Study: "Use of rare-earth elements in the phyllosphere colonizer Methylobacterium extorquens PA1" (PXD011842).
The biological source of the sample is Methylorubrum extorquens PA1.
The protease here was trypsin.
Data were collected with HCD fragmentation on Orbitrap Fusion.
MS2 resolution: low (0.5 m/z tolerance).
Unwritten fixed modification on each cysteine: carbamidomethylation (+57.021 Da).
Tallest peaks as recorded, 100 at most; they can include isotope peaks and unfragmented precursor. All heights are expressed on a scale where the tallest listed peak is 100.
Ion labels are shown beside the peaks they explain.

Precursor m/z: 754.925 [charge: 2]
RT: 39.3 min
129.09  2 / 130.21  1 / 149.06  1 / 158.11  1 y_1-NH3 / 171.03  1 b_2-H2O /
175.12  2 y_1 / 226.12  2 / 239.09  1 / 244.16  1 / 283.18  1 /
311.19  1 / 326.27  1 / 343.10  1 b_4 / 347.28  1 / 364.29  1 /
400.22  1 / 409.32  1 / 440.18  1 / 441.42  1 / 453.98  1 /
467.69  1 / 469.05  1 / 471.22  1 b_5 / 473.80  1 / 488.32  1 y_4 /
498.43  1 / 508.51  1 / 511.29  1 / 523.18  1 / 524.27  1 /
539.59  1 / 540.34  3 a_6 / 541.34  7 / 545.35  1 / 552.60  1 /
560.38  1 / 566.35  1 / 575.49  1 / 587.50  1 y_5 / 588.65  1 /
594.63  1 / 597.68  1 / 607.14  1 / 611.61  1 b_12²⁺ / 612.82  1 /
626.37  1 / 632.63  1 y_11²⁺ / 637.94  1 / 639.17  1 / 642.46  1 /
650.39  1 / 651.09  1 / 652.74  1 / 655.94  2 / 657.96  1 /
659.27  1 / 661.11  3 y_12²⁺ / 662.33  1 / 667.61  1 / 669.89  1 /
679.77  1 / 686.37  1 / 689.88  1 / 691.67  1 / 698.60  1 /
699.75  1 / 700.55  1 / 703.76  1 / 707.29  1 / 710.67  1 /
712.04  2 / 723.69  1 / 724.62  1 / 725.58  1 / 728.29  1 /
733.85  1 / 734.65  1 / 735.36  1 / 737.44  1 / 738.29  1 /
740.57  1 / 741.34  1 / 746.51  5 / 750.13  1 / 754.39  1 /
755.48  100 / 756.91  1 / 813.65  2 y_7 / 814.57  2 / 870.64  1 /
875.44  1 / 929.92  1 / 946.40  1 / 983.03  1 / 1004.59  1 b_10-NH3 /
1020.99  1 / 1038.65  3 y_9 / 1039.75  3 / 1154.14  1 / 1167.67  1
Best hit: STGPQPKPEVLSLR - 99%
Calculated monoisotopic mass: 1507.8358 Da
Cleavages seen: 9 of 13
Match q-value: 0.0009
Measured neutral mass: 1507.835 Da
Order not fixed by the main ion series: S1-T2, P6-K7, P8-E9, L11-S12